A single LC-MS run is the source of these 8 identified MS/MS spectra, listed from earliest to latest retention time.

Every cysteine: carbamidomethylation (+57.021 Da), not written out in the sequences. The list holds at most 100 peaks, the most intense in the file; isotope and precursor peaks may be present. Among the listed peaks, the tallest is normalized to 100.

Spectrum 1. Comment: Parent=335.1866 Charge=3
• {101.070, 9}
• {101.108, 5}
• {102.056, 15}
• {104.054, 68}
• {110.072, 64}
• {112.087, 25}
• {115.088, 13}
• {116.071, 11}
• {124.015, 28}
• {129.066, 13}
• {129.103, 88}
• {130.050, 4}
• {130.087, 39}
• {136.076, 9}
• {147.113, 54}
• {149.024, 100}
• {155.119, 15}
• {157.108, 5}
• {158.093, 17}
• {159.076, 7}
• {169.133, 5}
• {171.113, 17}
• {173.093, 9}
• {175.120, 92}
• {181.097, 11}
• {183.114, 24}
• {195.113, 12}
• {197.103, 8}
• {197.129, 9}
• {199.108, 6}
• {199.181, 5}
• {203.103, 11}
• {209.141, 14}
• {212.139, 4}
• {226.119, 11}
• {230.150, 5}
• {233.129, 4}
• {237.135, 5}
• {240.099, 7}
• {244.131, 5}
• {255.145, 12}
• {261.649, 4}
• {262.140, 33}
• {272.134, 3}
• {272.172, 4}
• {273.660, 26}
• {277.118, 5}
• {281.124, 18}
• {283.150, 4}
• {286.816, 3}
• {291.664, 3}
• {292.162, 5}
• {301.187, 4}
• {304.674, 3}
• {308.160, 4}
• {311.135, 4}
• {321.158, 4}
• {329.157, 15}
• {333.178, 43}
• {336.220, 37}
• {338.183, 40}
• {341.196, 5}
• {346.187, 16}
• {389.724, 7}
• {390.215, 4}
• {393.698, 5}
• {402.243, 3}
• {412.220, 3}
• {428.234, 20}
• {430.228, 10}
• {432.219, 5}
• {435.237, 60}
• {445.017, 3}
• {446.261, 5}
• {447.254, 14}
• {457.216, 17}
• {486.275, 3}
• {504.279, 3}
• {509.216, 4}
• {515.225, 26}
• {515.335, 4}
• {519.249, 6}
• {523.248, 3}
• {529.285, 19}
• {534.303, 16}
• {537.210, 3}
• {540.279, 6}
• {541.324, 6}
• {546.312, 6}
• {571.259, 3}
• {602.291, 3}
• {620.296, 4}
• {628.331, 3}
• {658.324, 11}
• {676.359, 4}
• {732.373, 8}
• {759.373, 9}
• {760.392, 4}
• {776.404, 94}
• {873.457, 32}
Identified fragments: y1 +K 147.11 | y2 +D 262.14 | y3 +A 333.18 | y4 +I 446.26 | b2 +KT 230.15 | b3 +A 301.19 | b4 +E 430.23 | y1-H2O 129.10 | y1-NH3 130.09 | y2-H2O 244.13 | b2-H2O 212.14 | b4-H2O 412.22 | b5-H2O 540.28 | a1 101.11 | immonium Q 101.07 | immonium E 102.06
Ranked matches:
* KTAEQIADK: 0.90
Modifications: none
Monoisotopic mass: 1002.5346 Da
Bond coverage: 7 of 8

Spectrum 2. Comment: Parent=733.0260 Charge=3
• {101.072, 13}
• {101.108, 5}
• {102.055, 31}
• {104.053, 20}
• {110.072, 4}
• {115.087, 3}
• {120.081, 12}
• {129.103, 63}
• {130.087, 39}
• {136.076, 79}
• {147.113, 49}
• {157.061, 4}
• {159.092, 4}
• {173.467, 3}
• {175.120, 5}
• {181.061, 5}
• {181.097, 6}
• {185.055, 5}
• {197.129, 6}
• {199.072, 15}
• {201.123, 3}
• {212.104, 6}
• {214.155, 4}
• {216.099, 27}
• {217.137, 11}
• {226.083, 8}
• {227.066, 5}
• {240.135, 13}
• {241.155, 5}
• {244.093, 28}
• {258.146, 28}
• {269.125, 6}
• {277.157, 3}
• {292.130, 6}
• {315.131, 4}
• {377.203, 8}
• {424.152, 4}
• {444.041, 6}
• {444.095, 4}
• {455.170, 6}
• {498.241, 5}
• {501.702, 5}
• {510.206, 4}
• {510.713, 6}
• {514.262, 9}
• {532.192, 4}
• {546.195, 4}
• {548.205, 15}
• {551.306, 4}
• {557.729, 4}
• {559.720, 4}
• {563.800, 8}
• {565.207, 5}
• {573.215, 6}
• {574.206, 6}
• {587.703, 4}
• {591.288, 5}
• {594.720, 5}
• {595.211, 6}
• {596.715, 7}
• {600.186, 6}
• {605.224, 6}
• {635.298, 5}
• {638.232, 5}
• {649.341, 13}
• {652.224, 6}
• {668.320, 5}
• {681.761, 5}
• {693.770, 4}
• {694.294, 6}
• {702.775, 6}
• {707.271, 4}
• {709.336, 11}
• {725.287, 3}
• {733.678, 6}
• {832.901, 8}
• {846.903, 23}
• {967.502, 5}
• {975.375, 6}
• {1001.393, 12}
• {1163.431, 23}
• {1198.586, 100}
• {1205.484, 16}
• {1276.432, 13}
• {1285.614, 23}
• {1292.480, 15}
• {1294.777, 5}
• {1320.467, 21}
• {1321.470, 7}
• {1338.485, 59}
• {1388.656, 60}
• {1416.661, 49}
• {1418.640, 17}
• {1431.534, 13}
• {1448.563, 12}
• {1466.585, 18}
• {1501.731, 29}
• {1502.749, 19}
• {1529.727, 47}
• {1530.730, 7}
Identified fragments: y1 +K 147.11 | y3 +TE 377.20 | y5 +YQ 668.32 | b4 514.26 | b10 1198.59 | b11 +S 1285.61 | b12 +M 1416.66 | b13 +I 1529.73 | b14 2+ +Y 846.90 | y1-H2O 129.10 | y1-NH3 130.09 | y2-H2O 258.15 | b2-NH3 269.13 | b8-NH3 2+ 498.24 | b10-NH3 2+ 591.29 | a1 102.06 | a12 1388.66 | int NEA 315.13 | immonium Q 101.07 | immonium K 101.11 | immonium M 104.05 | immonium Y 136.08 | b13 M+1 1530.73
Ranked matches:
* ERVEVRNEADSMIYQTEK: 0.90
Modifications: none
Monoisotopic mass: 2196.0481 Da
Bond coverage: 8 of 17

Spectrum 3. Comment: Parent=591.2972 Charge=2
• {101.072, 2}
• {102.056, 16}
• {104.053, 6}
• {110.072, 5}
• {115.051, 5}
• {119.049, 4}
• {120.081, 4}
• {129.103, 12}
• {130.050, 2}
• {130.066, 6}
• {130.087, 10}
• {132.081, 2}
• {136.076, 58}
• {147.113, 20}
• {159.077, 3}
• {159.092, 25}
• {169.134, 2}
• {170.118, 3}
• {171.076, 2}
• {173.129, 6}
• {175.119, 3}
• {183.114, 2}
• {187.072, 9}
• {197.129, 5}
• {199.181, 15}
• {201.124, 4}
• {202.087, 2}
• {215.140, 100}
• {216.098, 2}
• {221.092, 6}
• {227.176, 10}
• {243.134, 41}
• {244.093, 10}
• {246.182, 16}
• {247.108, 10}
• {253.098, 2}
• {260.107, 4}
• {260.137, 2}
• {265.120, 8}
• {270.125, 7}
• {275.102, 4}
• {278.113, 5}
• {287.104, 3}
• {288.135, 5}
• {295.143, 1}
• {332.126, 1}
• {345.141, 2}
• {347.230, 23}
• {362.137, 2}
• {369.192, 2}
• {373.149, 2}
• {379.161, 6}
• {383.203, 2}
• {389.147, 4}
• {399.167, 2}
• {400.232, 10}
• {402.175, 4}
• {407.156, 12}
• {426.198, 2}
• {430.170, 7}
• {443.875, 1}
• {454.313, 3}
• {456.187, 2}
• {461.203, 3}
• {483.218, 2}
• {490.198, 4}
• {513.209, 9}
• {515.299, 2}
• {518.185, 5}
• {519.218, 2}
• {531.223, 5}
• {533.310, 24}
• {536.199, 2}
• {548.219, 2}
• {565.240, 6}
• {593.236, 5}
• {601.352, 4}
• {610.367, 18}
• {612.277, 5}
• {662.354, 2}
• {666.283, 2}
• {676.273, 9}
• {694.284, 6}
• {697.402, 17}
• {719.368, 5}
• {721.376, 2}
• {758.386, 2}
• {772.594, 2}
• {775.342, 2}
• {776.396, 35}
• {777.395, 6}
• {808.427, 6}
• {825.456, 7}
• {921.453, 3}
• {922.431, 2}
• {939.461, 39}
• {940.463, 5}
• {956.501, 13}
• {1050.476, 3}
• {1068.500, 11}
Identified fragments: y1 +K 147.11 | y2 +V 246.18 | y3 +T 347.23 | y4 +W 533.31 | y5 +E 662.35 | y6 +G 719.37 | y7 +G 776.40 | y8 +Y 939.46 | y9 +E 1068.50 | b2 +IE 243.13 | y1-H2O 129.10 | y1-NH3 130.09 | y4-H2O 515.30 | y7-H2O 758.39 | y8-H2O 921.45 | y8-NH3 922.43 | a2 215.14 | int GG 115.05 | int GE-CO 159.08 | int TV-CO 173.13 | int TV-H2O 183.11 | int GE 187.07 | int TV 201.12 | int YG 221.09 | int GGE 244.09 | int WT-H2O 270.13 | int YGG 278.11 | int WT 288.14 | int GEW 373.15 | int EYGG 407.16 | int GGEW 430.17 | immonium E 102.06 | immonium Y 136.08 | immonium W 159.09 | y7 M+1 777.40 | y8 M+1 940.46
Ranked matches:
* IEYGGEWTVK: 0.99
Modifications: none
Monoisotopic mass: 1180.5764 Da
Bond coverage: 9 of 9
Likely co-fragmented peptide: ILMQSPLPAGR (2+), giving y1 175.12 | b2 227.18 | y4 400.23 | y6 610.37 | y7 697.40 | y8 825.46 | y9 956.50

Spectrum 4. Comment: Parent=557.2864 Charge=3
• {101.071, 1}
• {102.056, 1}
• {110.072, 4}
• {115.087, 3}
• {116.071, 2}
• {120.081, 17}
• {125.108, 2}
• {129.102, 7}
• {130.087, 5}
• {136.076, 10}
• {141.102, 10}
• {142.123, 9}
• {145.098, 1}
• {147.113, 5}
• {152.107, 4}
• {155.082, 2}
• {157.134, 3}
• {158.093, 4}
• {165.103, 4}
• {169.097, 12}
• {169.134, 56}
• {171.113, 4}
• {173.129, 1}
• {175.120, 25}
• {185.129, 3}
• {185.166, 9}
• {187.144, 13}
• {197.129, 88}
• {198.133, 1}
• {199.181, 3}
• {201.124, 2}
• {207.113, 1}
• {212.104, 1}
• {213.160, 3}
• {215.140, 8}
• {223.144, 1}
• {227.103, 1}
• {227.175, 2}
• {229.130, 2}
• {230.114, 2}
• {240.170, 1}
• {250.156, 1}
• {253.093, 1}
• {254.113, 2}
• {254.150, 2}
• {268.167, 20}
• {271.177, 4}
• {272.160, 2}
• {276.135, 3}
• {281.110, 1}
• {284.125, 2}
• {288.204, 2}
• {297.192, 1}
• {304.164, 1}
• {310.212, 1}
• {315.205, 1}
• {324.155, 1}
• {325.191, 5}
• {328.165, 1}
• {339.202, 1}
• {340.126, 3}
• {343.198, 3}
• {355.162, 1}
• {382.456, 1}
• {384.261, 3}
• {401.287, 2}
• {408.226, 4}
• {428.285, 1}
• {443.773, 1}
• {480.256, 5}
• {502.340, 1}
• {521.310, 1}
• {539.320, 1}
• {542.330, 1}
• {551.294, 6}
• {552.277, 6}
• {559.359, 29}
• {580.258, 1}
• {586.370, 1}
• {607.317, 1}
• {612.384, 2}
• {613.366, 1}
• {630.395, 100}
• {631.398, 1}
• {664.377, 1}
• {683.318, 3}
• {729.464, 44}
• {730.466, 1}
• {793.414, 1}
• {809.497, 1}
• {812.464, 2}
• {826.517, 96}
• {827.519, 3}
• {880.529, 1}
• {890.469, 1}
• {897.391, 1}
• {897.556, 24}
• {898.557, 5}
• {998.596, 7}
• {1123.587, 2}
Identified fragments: y1 +R 175.12 | y4 +AYA 480.26 | y5 +A 551.29 | y6 +L 664.38 | y7 +E 793.41 | y8 +P 890.47 | b2 +VL 213.16 | b5 +SHD 552.28 | b6 +M 683.32 | y1-NH3 158.09 | y2-NH3 229.13 | a2 185.17 | immonium E 102.06 | immonium H 110.07 | immonium Y 136.08
Ranked matches:
* VLSHDMPPELAAYAR: 0.90
Modifications: none
Monoisotopic mass: 1668.8294 Da
Bond coverage: 9 of 14
Likely co-fragmented peptide: LTAPVAGTLLR (2+), giving b2 215.14 | y2 288.20 | y3 401.29 | y5 559.36 | y6 630.40 | y7 729.46 | y8 826.52 | y9 897.56 | y10 998.60

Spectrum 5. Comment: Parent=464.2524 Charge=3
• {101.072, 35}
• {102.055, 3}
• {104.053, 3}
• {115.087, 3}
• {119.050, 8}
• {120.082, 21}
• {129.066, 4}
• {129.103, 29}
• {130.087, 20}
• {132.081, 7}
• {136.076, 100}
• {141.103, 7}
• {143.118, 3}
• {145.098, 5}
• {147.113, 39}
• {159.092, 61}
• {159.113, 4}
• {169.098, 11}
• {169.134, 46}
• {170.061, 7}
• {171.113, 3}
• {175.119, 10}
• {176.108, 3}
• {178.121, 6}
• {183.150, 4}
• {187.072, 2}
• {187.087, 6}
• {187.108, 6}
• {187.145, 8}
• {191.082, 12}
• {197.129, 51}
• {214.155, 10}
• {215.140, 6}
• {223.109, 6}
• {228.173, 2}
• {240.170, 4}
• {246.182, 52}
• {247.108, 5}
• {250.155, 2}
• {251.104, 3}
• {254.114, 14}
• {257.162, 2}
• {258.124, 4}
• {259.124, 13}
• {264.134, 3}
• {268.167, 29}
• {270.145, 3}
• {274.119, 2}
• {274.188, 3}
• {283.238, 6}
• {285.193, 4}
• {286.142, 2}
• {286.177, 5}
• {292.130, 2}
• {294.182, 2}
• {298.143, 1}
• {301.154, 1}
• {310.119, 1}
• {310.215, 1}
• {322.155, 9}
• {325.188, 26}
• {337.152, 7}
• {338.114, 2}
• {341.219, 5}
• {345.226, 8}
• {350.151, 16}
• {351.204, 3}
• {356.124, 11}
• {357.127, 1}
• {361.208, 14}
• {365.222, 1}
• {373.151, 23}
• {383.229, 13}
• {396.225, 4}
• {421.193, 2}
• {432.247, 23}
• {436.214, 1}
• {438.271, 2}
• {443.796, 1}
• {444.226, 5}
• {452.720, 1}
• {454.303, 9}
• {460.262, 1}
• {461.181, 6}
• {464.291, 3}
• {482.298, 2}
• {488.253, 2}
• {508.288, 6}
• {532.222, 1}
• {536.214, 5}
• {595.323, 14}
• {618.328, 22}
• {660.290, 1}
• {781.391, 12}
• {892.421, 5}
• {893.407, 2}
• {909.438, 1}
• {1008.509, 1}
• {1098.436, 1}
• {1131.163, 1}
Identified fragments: y1 +K 147.11 | y2 +V 246.18 | y3 +D 361.21 | y4 +A 432.25 | y5 +W 618.33 | y6 +Y 781.39 | y7 +Q 909.44 | y8 +V 1008.51 | b2 +IT 215.14 | b3 +A 286.18 | b4 +P 383.23 | b5 +V 482.30 | y1-H2O 129.10 | y1-NH3 130.09 | y2-H2O 228.17 | y5-NH3 2+ 301.15 | y7-NH3 892.42 | b2-H2O 197.13 | b3-H2O 268.17 | b4-H2O 365.22 | a2 187.15 | a5 454.30 | int AP-CO 141.10 | int AP 169.10 | int AD 187.07 | int WA 258.12 | int QY-CO 264.13 | int TAP 270.15 | int ADV 286.14 | int QY 292.13 | int YW-CO 322.16 | int PVQ 325.19 | int YW 350.15 | int WAD 373.15 | int APVQ 396.23 | int PVQY 488.25 | int YWAD 536.21 | immonium Q 101.07 | immonium Y 136.08 | immonium W 159.09
Ranked matches:
* ITAPVQYWADVK: 0.99
Modifications: none
Monoisotopic mass: 1389.7293 Da
Bond coverage: 10 of 11

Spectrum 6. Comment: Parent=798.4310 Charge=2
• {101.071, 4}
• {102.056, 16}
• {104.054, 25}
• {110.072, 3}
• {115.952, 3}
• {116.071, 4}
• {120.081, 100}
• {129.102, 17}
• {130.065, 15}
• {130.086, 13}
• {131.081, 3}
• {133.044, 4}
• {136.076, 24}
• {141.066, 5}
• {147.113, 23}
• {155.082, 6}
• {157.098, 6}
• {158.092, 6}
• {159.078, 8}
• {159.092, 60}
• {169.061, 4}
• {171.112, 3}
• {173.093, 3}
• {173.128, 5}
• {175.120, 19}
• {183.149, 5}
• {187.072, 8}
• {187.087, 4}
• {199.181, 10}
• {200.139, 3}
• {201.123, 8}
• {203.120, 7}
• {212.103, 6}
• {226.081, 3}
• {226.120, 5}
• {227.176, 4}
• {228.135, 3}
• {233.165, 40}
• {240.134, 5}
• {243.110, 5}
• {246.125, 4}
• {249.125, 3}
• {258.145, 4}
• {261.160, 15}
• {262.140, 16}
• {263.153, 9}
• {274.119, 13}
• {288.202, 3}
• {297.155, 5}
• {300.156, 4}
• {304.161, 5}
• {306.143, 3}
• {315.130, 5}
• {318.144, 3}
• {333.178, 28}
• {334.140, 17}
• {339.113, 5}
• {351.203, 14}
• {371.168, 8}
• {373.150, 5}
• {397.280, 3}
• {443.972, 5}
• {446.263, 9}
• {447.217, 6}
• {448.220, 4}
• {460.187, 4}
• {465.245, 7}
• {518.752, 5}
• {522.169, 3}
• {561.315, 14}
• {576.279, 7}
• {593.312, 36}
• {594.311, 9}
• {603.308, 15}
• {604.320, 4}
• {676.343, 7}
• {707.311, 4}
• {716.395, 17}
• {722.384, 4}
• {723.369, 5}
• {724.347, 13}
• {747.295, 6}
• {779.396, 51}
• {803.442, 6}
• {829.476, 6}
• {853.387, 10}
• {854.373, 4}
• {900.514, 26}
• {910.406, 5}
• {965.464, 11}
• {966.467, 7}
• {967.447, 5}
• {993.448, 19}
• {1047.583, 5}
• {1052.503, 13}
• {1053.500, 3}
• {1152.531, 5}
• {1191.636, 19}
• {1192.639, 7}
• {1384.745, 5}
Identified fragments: y1 +R 175.12 | y2 +E 304.16 | y5 +GLE 603.31 | y6 +L 716.40 | y7 +I 829.48 | y8 +A 900.51 | y9 +F 1047.58 | y11 +GS 1191.64 | b2 +VG 157.10 | b3 +T 258.15 | y1-NH3 158.09 | b3-H2O 240.13 | a2 129.10 | int GLE 300.16 | int GTF 306.14 | int ILGL 397.28 | immonium E 102.06 | immonium F 120.08 | y11 M+1 1192.64
Ranked matches:
* VGTFGSFAILGLEER: 0.99
Modifications: none
Monoisotopic mass: 1594.8355 Da
Bond coverage: 10 of 14
Likely co-fragmented peptide: LFPPGVNQMEGTASWGEFIADK (3+), giving y1 147.11 | b2 261.16 | y2 262.14 | y3 333.18 | y4 446.26 | y7 779.40 | y9 1052.50

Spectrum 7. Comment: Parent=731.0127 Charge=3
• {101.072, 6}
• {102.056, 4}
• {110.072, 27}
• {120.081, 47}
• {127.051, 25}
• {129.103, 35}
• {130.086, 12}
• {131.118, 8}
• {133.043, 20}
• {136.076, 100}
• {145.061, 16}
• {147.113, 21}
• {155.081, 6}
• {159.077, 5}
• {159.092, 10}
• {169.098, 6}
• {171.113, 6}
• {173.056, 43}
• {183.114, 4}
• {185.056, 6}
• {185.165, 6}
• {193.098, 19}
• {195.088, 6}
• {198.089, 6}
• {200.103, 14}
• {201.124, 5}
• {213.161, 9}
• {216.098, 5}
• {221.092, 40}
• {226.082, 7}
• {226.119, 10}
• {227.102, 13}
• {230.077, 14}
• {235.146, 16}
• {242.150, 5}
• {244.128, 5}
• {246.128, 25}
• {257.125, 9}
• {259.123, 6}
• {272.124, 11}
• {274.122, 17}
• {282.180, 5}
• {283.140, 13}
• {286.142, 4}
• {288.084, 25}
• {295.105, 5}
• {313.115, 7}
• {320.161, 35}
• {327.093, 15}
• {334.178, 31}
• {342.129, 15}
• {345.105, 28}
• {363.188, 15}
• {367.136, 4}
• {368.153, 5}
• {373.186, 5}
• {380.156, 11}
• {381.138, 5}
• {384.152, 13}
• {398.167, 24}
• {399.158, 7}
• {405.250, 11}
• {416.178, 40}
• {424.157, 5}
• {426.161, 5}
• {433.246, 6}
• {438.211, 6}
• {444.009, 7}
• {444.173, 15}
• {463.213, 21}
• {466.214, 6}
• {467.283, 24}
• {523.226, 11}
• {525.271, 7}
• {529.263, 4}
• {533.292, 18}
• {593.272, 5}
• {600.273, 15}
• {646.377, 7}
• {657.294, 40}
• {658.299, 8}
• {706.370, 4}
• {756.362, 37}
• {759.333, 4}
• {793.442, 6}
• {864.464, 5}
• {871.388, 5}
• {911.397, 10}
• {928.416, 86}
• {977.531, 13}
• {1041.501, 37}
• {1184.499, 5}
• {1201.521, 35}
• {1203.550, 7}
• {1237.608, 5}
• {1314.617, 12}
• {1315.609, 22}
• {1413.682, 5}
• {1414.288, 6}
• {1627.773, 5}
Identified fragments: y1 +K 147.11 | y4 +NDS 463.21 | y5 +H 600.27 | y6 +G 657.29 | y7 +V 756.36 | y8 +D 871.39 | y9 +G 928.42 | y10 +I 1041.50 | y11 +C 1201.52 | y12 +L 1314.62 | y13 +V 1413.68 | y1-H2O 129.10 | y1-NH3 130.09 | y9-NH3 911.40 | y11-NH3 1184.50 | b4-NH3 327.09 | int GDG 230.08 | int GDV 272.12 | int IGD 286.14 | int GYV 320.16 | int IGY 334.18 | int HND 367.14 | int GHND 424.16 | int IGYV 433.25 | immonium H 110.07 | immonium C(cam) 133.04 | immonium Y 136.08 | y6 M+1 658.30
Ranked matches:
* NGDGTIGYVLCIGDVGHNDSK: 0.98
Modifications: only the fixed ones
Monoisotopic mass: 2190.0011 Da
Bond coverage: 11 of 20

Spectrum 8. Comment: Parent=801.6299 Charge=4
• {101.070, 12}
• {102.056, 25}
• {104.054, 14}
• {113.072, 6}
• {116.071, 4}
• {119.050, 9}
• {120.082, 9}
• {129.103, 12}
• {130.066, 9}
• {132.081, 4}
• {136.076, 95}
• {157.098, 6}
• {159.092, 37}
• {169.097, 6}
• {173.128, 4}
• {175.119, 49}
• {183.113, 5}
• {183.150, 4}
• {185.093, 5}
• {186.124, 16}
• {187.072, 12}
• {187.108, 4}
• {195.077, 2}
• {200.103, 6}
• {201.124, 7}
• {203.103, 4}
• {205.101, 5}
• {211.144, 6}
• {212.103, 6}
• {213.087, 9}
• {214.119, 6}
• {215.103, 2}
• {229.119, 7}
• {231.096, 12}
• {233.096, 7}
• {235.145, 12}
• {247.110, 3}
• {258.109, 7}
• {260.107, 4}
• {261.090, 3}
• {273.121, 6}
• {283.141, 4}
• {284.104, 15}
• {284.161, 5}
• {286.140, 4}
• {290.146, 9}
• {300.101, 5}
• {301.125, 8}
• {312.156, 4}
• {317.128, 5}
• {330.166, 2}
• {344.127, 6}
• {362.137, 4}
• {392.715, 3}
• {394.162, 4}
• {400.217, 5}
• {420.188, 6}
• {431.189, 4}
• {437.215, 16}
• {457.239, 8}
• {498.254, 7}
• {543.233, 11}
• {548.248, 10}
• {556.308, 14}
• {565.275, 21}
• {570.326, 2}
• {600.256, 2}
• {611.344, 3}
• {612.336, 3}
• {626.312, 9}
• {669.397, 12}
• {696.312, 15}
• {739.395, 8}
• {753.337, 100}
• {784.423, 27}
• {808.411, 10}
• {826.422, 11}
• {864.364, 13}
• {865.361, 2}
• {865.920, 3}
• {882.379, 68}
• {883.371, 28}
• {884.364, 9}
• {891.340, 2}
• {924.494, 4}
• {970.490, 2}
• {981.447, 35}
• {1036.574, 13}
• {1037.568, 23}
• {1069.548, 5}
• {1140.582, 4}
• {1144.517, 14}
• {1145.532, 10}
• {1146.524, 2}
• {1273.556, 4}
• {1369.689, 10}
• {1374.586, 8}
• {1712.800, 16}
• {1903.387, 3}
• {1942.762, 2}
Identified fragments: y1 +R 175.12 | y2 +D 290.15 | y3 +F 437.22 | y4 +Q 565.28 | y4 2+ 283.14 | y5 +M 696.31 | y6 +G 753.34 | y7 +E 882.38 | y8 +V 981.45 | y9 +Y 1144.52 | y10 +E 1273.56 | y11 +T 1374.59 | b2 +VG 157.10 | b4 +KD 400.22 | b5 +G 457.24 | b5 2+ 229.12 | b6 +V 556.31 | b7 +I 669.40 | b8 +D 784.42 | b8 2+ 392.72 | b11 +VGE 1069.55 | b12 +A 1140.58 | b14 +QT 1369.69 | b17 2+ +MET 865.92 | y2-NH3 273.12 | y3-NH3 420.19 | y4-NH3 548.25 | y7-H2O 864.36 | b13-NH3 2+ 626.31 | b17-H2O 1712.80 | a2 129.10 | int TV-CO 173.13 | int TV-H2O 183.11 | int GK 186.12 | int GE 187.07 | int DV-CO 187.11 | int AQ 200.10 | int TV 201.12 | int ET-CO 203.10 | int TM-CO 205.10 | int ET-H2O 213.09 | int DV 215.10 | int ET 231.10 | int TM 233.10 | int GEA 258.11 | int MQ 260.11 | int ME 261.09 | int VGE 286.14 | int ETV-H2O 312.16 | int GMQ 317.13 | int ETV 330.17 | int TME-H2O 344.13 | int TME 362.14 | int TEY 394.16 | immonium Q 101.07 | immonium E 102.06 | immonium M 104.05 | immonium F 120.08 | immonium Y 136.08 | y7-H2O M+1 865.36
Ranked matches:
* VGKDGVIDVGEAQTMETVTEYVEGMQFDR: 0.99
Modifications: none
Monoisotopic mass: 3202.4798 Da
Bond coverage: 21 of 28

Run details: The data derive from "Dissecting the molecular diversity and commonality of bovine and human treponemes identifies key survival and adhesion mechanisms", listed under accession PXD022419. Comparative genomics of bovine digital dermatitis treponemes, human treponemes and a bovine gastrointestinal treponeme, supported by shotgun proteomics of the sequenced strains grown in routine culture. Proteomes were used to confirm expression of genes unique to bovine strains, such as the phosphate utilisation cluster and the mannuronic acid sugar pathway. Sample conditions: material: cell pellet. Digestion of the proteins employed trypsin. Instrument of acquisition: Q Exactive.